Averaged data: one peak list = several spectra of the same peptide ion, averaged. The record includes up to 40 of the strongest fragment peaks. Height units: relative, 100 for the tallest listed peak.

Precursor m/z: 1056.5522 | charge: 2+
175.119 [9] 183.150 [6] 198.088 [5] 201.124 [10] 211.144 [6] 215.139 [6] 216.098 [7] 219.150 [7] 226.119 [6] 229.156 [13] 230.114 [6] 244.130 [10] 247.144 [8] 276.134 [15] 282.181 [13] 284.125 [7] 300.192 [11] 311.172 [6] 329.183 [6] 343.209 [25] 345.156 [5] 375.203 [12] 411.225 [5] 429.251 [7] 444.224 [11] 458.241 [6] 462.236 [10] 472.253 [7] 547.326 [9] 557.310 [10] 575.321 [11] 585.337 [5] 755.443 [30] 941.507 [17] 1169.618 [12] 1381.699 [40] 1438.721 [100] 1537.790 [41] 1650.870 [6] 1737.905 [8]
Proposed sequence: VFQSLVGPDLDADGLLEPAR (very high, 99%)
Modified residues: none | Formula: C94H150N24O31 | Cleavages seen: 13 of 19 | Protein's organism: Escherichia coli
Annotation:
175.119: y1
198.088: internal QS-H2O
201.124: internal SL
216.098: internal QS
219.150: a2
247.144: b2
276.134: internal FQ
282.181: internal SLV-H2O
300.192: internal SLV
311.172: internal QSL-H2O
329.183: internal QSL
343.209: y3
375.203: b3
411.225: internal LEPA
444.224: b4-H2O
462.236: b4
472.253: y4
547.326: a5
557.310: b5-H2O
575.321: b5
585.337: y5
755.443: y7
941.507: y9
1169.618: y11
1381.699: y13
1438.721: y14
1537.790: y15
1650.870: y16
1737.905: y17

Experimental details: This sample is of Escherichia coli origin. Note that fragmentation was by HCD.